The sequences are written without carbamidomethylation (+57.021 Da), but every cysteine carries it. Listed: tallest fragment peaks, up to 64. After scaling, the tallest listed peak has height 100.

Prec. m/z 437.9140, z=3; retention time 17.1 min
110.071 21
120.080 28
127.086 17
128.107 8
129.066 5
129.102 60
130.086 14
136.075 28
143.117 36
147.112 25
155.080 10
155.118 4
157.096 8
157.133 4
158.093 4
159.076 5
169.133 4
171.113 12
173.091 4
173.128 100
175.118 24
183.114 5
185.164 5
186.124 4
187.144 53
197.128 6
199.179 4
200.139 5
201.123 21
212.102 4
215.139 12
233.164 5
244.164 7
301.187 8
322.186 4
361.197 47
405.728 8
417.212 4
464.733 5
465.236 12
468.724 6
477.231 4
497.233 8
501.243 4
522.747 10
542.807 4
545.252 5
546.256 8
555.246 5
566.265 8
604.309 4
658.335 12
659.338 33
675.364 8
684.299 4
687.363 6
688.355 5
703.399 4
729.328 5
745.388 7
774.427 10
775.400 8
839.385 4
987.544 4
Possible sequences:
  AVGPGGVVDGKEVK (prob. 0.90)
Elemental formula: C57H98N16O19 | Theoretical neutral mass: 1310.7194 Da | Mass error: +0.6 ppm | Explained intensity: 23% | Cleavages seen: 6 of 13 | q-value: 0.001 | Precursor neutral mass: 1310.720 Da
Explained peaks: 129.102 y1-H2O; 130.086 y1-NH3; 143.117 a2; 147.112 y1; 171.113 b2; 200.139 a3; 542.807 y11++; 658.335 y6-NH3; 675.364 y6; 774.427 y7; 987.544 y10

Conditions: Recorded for this sample: organism: human gut metagenome; material: feces (ex vivo cultured gut microbiota). Digestion: trypsin. Instrument and fragmentation method: Orbitrap Exploris 480, HCD.